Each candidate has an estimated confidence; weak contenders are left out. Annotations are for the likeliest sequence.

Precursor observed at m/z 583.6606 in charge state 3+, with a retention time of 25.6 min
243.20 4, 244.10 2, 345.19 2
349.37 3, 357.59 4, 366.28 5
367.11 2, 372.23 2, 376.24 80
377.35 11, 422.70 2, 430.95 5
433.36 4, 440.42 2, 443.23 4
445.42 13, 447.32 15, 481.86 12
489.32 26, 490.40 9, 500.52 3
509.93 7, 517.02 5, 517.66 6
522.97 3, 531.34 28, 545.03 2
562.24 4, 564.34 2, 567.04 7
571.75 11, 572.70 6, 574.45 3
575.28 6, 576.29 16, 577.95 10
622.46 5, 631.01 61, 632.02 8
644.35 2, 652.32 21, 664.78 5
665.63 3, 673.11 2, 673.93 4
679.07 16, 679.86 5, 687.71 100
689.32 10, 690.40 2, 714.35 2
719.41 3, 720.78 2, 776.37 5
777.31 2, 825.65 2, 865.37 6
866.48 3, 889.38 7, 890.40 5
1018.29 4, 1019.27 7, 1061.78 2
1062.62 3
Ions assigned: y1 +K(+229.16) (376.24) | y2 +I (489.32) | y5²⁺ +ENQ (430.95) | y9²⁺ (652.32) | b4 (719.41) | b5 +G (776.37) | b6 +L (889.38) | b6²⁺ (445.42) | b9²⁺ +ENQ (631.01) | b10²⁺ +I (687.71) | parent-H2O³⁺ (577.95) | y1+i (377.35) | y2+i (490.40) | b5+i (777.31) | b6+i (890.40)
Best match: (+229.16)-SEC(+57.02)IGLENQIK(+229.16)
ID confidence: 99%
Modifications: a TMT 6/10/11-plex tag on the N-terminus, carbamidomethylation on C3 and a TMT 6/10/11-plex tag on K11
Calculated mass: 1747.9544 Da
Precursor error: +3.2 ppm
Explained intensity: 57%
Bonds covered: 6 of 10
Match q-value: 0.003
Protein: HAUS augmin-like complex subunit 6 (HAUS6, Q7Z4H7)
Observed mass: 1747.960 Da

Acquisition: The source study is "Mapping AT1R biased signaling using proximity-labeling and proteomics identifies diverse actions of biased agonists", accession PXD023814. The origin of the sample is Homo sapiens. Sample conditions: material: cells (streptavidin-enriched proximity-labeled proteins); genotype: doxycycline-inducible AT1R-APEX overexpression; extract: biotin-streptavidin enrichment; method: TMT multiplexed labeling, Orbitrap. For digestion, trypsin was used. These are CID spectra. The fragment scans are low resolution (about ±0.5 m/z).